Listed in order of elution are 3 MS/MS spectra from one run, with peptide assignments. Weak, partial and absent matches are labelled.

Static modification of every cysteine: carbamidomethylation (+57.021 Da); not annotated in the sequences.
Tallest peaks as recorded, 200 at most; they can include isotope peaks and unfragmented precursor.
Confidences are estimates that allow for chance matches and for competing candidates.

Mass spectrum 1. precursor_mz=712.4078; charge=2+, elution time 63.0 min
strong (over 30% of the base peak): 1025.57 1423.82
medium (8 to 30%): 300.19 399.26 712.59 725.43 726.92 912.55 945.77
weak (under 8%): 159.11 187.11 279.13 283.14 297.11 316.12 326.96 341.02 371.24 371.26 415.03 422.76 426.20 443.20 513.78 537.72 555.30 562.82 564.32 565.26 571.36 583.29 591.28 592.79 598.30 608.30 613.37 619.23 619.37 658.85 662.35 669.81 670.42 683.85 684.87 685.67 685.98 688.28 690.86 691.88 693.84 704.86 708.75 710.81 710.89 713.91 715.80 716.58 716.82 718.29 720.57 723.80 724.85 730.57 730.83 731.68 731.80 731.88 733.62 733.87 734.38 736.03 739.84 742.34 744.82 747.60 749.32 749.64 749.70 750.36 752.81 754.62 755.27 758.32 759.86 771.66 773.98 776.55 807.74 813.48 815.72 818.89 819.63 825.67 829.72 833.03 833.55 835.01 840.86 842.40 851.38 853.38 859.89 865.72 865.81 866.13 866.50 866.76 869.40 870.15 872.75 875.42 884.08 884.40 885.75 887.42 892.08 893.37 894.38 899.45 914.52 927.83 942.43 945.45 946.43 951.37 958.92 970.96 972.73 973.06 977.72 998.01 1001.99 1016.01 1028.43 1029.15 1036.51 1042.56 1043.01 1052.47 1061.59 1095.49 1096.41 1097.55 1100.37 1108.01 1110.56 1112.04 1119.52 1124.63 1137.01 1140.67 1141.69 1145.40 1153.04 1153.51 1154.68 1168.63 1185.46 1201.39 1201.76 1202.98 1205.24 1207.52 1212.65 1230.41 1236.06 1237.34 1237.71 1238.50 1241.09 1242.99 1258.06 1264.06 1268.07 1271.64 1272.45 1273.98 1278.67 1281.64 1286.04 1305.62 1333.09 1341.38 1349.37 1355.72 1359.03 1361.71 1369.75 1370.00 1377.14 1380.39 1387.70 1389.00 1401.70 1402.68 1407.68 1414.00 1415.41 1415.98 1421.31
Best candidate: SVIVPDSIPEIVR
Estimated probability: 90%
Calculated monoisotopic mass: 1422.8082 Da
Precursor error: -5.0 ppm
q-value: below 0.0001
Precursor neutral mass: 1422.801 Da
Matched peaks: 613.37 [y5], 813.48 [y7], 1025.57 [y9], 1124.63 [y10], 562.82 [y10 2+], 1237.71 [y11], 619.37 [y11 2+], 187.11 [b2], 300.19 [b3], 399.26 [b4], 159.11 [a2], 371.26 [a4], 1423.82 [precursor]

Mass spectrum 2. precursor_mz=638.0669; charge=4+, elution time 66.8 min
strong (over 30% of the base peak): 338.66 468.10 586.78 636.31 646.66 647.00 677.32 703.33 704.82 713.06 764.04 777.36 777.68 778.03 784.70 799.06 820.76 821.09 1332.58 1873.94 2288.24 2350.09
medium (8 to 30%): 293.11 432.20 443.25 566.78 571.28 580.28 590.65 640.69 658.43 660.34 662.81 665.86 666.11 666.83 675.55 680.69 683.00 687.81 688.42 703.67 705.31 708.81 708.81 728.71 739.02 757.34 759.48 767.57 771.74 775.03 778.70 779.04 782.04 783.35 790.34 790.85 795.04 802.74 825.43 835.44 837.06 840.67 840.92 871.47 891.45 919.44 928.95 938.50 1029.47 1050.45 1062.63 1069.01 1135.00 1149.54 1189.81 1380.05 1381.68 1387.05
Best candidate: KLTFYDGPEVIHISSADPFCPR
Estimated probability: 60%
Could also be: another sequence or form (40%)
Precursor neutral mass: 2548.238 Da
Matched peaks: 432.20 [y3], 338.66 [y5 2+], 1149.54 [y10], 891.45 [y16 2+], 825.43 [b7], 1873.94 [b17], 1381.68 [y12-H2O], 566.78 [b10-H2O 2+], 835.44 [b15-H2O 2+], 928.95 [b17-NH3 2+]

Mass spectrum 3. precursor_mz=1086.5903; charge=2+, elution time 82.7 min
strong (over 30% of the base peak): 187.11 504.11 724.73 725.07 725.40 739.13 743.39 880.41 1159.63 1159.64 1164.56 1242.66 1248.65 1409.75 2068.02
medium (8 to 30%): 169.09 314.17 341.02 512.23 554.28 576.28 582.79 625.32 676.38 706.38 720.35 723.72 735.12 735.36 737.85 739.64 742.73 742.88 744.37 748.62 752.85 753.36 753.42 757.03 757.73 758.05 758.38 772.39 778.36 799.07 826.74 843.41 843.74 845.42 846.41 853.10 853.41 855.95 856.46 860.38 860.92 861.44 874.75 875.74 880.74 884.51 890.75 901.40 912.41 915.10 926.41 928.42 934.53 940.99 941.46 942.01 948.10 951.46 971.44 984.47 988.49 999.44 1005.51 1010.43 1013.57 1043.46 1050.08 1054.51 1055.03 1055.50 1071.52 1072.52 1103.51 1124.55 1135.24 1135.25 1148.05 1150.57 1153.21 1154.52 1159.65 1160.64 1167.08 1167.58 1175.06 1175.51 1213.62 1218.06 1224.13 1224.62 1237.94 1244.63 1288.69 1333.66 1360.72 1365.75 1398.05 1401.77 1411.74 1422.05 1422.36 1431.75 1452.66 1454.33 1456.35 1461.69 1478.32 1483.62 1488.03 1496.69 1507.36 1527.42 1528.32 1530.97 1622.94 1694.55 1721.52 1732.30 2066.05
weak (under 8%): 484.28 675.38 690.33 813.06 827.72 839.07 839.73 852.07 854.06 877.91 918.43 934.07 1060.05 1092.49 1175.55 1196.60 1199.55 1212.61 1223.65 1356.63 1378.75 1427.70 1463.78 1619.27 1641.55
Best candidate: ALEVASSLIEPGALFLDVAEK
Estimated probability: 60%
Could also be: another sequence or form (40%)
Precursor neutral mass: 2171.166 Da
Matched peaks: 934.53 [y8], 1159.63 [y11], 1288.69 [y12], 1401.77 [y13], 314.17 [b3], 484.28 [b5], 884.51 [b9], 1013.57 [b10], 753.42 [b8-H2O], 1160.64 [y11 iso1]

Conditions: The sample was obtained from Cuniculiplasma divulgatum. Recorded for this sample: strain: S5 (JCM 30642T); material: cells; medium: modified DSMZ medium 88. The peptides come from proteins digested with trypsin.